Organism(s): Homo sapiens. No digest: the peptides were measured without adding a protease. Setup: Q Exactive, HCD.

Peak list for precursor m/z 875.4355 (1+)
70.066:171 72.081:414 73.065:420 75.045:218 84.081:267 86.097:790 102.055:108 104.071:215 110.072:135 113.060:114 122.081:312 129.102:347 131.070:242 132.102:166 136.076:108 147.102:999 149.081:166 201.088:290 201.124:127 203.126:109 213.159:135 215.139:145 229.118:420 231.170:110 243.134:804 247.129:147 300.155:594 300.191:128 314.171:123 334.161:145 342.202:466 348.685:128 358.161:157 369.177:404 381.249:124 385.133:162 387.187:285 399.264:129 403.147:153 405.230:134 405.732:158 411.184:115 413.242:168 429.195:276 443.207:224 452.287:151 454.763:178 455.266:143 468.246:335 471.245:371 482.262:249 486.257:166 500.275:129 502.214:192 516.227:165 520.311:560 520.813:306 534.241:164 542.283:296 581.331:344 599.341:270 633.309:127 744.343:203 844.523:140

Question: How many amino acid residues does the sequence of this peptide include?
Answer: It contains 8 residues.

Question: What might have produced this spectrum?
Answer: IEVEASDL
Estimated probability: 98%

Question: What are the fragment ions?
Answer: 72.081 imm. V, 86.097 imm. L/I, 102.055 imm. E, 132.102 y1, 215.139 a2, 229.118 y2-H2O, 243.134 b2, 247.129 y2, 300.155 internal-VEA, 334.161 y3, 342.202 b3, 358.161 internal-EVE, 387.187 y4-H2O, 403.147 internal-EASD, 429.195 internal-EVEA, 471.245 b4, 516.227 y5-H2O, 534.241 y5, 542.283 b5, 633.309 y6, 744.343 b7

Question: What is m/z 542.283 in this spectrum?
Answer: m/z 542.283: b5, the first 5 residues (IEVEA), charge 1+.